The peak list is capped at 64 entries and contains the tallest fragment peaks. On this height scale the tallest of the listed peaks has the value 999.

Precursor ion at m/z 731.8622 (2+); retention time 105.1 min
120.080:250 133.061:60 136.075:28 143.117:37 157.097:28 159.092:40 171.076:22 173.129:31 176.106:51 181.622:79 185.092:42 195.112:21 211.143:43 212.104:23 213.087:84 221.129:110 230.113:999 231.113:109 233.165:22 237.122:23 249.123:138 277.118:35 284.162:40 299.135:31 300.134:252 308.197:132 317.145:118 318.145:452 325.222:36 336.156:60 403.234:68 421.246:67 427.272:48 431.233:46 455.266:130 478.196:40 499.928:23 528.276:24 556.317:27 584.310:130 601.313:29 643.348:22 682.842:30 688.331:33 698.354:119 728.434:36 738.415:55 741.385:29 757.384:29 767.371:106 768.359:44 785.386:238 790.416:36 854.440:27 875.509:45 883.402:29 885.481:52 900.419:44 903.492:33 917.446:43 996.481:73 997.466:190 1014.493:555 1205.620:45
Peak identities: 120.08 -> Imm-F, 133.06 -> y1, 157.10 -> int. SP-CO, 185.09 -> int. SP, 195.11 -> int. PP, 211.14 -> int. LP, 212.10 -> y2-H2O, 213.09 -> y2-NH3, 221.13 -> a2, 230.11 -> y2, 231.11 -> b2-H2O, 249.12 -> b2, 277.12 -> int. FE, 299.14 -> y3-H2O, 308.20 -> int. LPP, 317.15 -> y3, 318.15 -> b3-H2O, 336.16 -> b3, 431.23 -> b4-H2O, 455.27 -> int. PPLF, 478.20 -> int. FENS, 528.28 -> b5-H2O, 584.31 -> int. PPLFE, 643.35 -> b6, 688.33 -> int. PLFENS, 698.35 -> int. PPLFEN, 738.42 -> b7-H2O, 885.48 -> b8-H2O, 903.49 -> b8, 996.48 -> y9-H2O, 997.47 -> y9-NH3, 1014.49 -> y9
Call: FTSLPPLFENSPN
Estimated probability: 99%
Modified residues: none
Molecular formula: C68H99N15O21
Monoisotopic mass: 1461.7140 Da
Error: -2.8 ppm
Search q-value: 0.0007
Observed mass: 1461.710 Da
Termini: one end was not made by the enzyme
Stretches of unproven order: F1-T2, L7-F8, E9-N10

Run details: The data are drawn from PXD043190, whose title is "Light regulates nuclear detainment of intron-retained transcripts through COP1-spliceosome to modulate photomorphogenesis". Sample species: Arabidopsis thaliana. The study asks how light and the E3 ligase COP1 control intron retention and nuclear detainment of intron-retained transcripts through the spliceosome during Arabidopsis seedling photomorphogenesis. For this proteomics part, tagged dominant cop1-6 suppressor proteins (DCS1–DCS6) were immunoprecipitated from overexpression lines, and co-purified proteins were identified to define the DCS interactomes and their links to the spliceosome. Sample conditions: genotype: DCS2 overexpression (YFP tag); treatment: immunoprecipitation bait DCS2 (YFP tag). Digestion was done with trypsin. Mass spectrometer: Orbitrap Fusion. Fragmentation method: HCD.